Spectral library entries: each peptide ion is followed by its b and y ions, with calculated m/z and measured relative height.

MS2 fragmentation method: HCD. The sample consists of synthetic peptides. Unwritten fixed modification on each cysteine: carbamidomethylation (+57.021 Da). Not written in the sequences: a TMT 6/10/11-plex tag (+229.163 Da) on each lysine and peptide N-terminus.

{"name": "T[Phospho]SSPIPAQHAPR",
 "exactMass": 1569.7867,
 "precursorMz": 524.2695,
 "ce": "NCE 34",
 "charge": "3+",
 "ms2": [[175.119, 30, "y1"], [240.638, 70, "y4++"], [272.172, 90, "y2"], [304.667, 30, "y5++"], [340.185, 60, "y6++"], [343.209, 150, "y3"], [388.712, 749, "y7++"], [411.184, 40, "b1"], [480.268, 240, "y4"], [498.216, 10, "b2"], [585.248, 649, "b3"], [608.326, 170, "y5"], [679.363, 170, "y6"], [682.301, 20, "b4"], [776.416, 999, "y7"], [795.385, 270, "b5"], [889.500, 10, "y8"], [963.475, 10, "b7"], [1091.534, 10, "b8"]]}

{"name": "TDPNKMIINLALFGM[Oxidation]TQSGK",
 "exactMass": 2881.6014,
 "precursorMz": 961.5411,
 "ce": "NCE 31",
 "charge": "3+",
 "ms2": [[331.218, 30, "b1"], [376.276, 100, "y1"], [433.297, 110, "y2"], [446.245, 390, "b2"], [507.803, 30, "b5++"], [520.329, 200, "y3"], [550.784, 40, "y8++"], [573.323, 110, "b6++"], [607.326, 30, "y9++"], [629.865, 240, "b7++"], [648.388, 160, "y4"], [686.407, 270, "b8++"], [743.429, 460, "b9++"], [749.435, 220, "y5"], [799.971, 609, "b10++"], [835.489, 999, "b11++"], [892.031, 719, "b12++"], [896.471, 60, "y6"], [953.492, 300, "y7"], [965.565, 280, "b13++"], [994.076, 170, "b14++"], [1067.594, 50, "b15++"], [1100.561, 250, "y8"], [1118.118, 40, "b16++"], [1145.639, 30, "b6"], [1182.147, 20, "b17++"], [1213.645, 120, "y9"], [1219.189, 130, "y18++"], [1258.723, 50, "b7"], [1284.682, 110, "y10"], [1371.807, 50, "b8"], [1397.766, 20, "y11"], [1485.850, 30, "b9"], [1511.809, 50, "y12"], [1598.934, 20, "b10"], [1624.893, 20, "y13"], [1669.971, 30, "b11"], [1783.055, 20, "b12"]]}

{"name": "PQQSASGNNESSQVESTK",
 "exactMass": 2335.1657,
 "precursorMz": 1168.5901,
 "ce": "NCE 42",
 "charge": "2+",
 "ms2": [[327.223, 60, "b1"], [376.276, 999, "y1"], [455.282, 879, "b2"], [477.323, 509, "y2"], [564.355, 859, "y3"], [583.340, 829, "b3"], [670.372, 729, "b4"], [693.398, 519, "y4"], [741.409, 470, "b5"], [792.466, 200, "y5"], [828.441, 330, "b6"], [885.463, 140, "b7"], [920.525, 70, "y6"], [999.506, 230, "b8"], [1007.557, 120, "y7"], [1094.589, 130, "y8"], [1113.549, 120, "b9"], [1223.632, 40, "y9"], [1242.591, 130, "b10"], [1329.623, 50, "b11"], [1337.675, 50, "y10"], [1416.655, 50, "b12"]]}

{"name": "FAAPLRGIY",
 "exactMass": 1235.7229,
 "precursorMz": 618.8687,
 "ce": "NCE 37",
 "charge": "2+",
 "ms2": [[182.081, 100, "y1"], [295.165, 20, "y2"], [377.239, 280, "b1"], [443.279, 330, "b6++"], [448.276, 370, "b2"], [471.790, 140, "b7++"], [508.288, 50, "y4"], [519.313, 999, "b3"], [528.332, 100, "b8++"], [616.366, 60, "b4"], [621.372, 20, "y5"], [718.425, 260, "y6"], [729.450, 290, "b5"], [789.462, 240, "y7"], [860.499, 559, "y8"]]}

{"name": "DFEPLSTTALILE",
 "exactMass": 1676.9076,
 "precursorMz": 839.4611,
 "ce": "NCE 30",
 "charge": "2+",
 "ms2": [[148.060, 250, "y1"], [261.145, 999, "y2"], [374.229, 250, "y3"], [492.266, 500, "b2"], [621.308, 999, "b3"], [831.445, 999, "b5"], [918.477, 500, "b6"], [1019.525, 250, "b7"], [1120.572, 250, "b8"], [1191.609, 875, "b9"], [1304.694, 875, "b10"], [1417.778, 250, "b11"]]}

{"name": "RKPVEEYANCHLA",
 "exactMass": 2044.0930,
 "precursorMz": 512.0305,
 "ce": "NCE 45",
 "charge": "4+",
 "ms2": [[193.639, 40, "b1++"], [203.139, 90, "y2"], [313.888, 30, "b4+++"], [340.198, 60, "y3"], [356.903, 270, "b5+++"], [372.268, 100, "b2++"], [386.271, 90, "b1"], [399.917, 679, "b6+++"], [454.271, 380, "b7+++"], [470.329, 40, "b4++"], [477.950, 340, "b8+++"], [515.964, 480, "b9+++"], [534.850, 300, "b5++"], [599.371, 999, "b6++"], [680.903, 629, "b7++"], [716.422, 370, "b8++"], [773.443, 430, "b9++"], [1197.736, 30, "b6"]]}

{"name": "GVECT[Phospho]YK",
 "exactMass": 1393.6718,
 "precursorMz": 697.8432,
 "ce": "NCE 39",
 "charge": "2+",
 "ms2": [[287.192, 599, "b1"], [376.276, 959, "y1"], [386.260, 749, "b2"], [515.303, 969, "b3"], [539.339, 999, "y2"], [675.333, 230, "b4"]]}

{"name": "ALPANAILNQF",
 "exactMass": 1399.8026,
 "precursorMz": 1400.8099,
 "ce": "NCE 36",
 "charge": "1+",
 "ms2": [[294.145, 10, "y2"], [301.207, 829, "b1"], [414.291, 999, "b2"], [511.344, 60, "b3"], [582.381, 190, "b4"], [696.424, 609, "b5"], [767.461, 719, "b6"], [880.545, 270, "b7"], [993.629, 70, "b8"], [1107.672, 50, "b9"]]}

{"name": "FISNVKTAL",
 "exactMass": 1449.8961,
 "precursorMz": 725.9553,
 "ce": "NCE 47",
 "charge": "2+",
 "ms2": [[377.239, 999, "b1"], [490.323, 290, "b2"], [574.366, 40, "b6++"], [577.355, 220, "b3"], [624.889, 10, "b7++"], [661.445, 110, "y4"], [691.398, 370, "b4"], [760.513, 30, "y5"], [790.466, 110, "b5"], [874.556, 20, "y6"], [961.588, 40, "y7"], [1074.672, 20, "y8"]]}

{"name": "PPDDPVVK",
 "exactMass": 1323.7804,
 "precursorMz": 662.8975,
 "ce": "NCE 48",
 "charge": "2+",
 "ms2": [[327.223, 100, "b1"], [376.276, 999, "y1"], [424.276, 10, "b2"], [475.344, 559, "y2"], [539.303, 460, "b3"], [574.413, 80, "y3"], [654.330, 689, "b4"], [671.465, 669, "y4"], [751.382, 40, "b5"], [786.492, 30, "y5"], [850.451, 30, "b6"], [998.572, 30, "y7"]]}

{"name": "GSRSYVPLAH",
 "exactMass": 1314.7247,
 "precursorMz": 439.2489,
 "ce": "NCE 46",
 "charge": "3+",
 "ms2": [[156.077, 999, "y1"], [227.114, 110, "y2"], [265.666, 60, "b3++"], [309.182, 160, "b4++"], [340.198, 20, "y3"], [374.224, 20, "b2"], [390.714, 230, "b5++"], [440.248, 90, "b6++"], [488.774, 50, "b7++"], [617.357, 50, "b4"], [780.420, 130, "b5"], [879.489, 40, "b6"]]}

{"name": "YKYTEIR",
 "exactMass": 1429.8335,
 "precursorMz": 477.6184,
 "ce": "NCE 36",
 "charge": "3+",
 "ms2": [[175.119, 729, "y1"], [288.203, 450, "y2"], [375.749, 120, "b2++"], [393.234, 70, "b1"], [417.246, 30, "y3"], [457.281, 180, "b3++"], [507.805, 240, "b4++"], [518.293, 50, "y4"], [519.811, 120, "y6++"], [572.326, 999, "b5++"], [628.868, 250, "b6++"], [681.357, 80, "y5"], [1143.645, 30, "b5"]]}